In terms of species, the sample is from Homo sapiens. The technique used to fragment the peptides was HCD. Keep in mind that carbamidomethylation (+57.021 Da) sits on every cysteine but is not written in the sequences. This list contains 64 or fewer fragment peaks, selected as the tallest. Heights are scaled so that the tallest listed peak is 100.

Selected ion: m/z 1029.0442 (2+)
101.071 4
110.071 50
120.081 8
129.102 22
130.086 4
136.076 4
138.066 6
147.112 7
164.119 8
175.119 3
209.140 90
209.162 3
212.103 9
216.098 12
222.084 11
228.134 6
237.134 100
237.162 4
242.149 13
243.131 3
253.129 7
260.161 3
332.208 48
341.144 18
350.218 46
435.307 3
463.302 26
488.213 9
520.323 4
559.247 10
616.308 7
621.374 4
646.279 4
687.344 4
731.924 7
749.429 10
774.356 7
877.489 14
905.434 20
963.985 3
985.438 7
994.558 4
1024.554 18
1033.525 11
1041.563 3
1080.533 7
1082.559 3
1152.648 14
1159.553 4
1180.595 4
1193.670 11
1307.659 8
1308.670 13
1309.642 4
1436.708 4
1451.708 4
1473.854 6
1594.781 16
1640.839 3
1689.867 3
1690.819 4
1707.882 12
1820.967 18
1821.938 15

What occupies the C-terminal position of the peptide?
Leucine or isoleucine, L/I.

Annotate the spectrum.
| m/z | ion |
|---|---|
| 260.16 | y2 +QI |
| 905.43 | y8 |
| 1033.53 | y9 +K |
| 1180.60 | y10 +F |
| 1308.67 | y11 +Q |
| 1436.71 | y12 +Q |
| 1594.78 | y14 +GT |
| 1707.88 | y15 +L |
| 1820.97 | y16 +I |
| 237.13 | b2 +HV |
| 350.22 | b3 +I |
| 463.30 | b4 +L |
| 520.32 | b5 +G |
| 621.37 | b6 +T |
| 749.43 | b7 +Q |
| 877.49 | b8 +Q |
| 1024.55 | b9 +F |
| 1152.65 | b10 +K |
| 242.15 | y2-H2O |
| 243.13 | y2-NH3 |
| 1689.87 | y15-H2O |
| 1690.82 | y15-NH3 |
| 332.21 | b3-H2O |
| 209.14 | a2 |
| 435.31 | a4 |
| 212.10 | int(PN) |
| 216.10 | int(SQ) |
| 341.14 | int(PNE) |
| 488.21 | int(PNEF) |
| 559.25 | int(PNEFA) |
| 646.28 | int(PNEFAS) |
| 101.07 | imm Q |
| 110.07 | imm H |
| 120.08 | imm F |

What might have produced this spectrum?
{"HVILGTQQFKPNEFASQI": "99%"}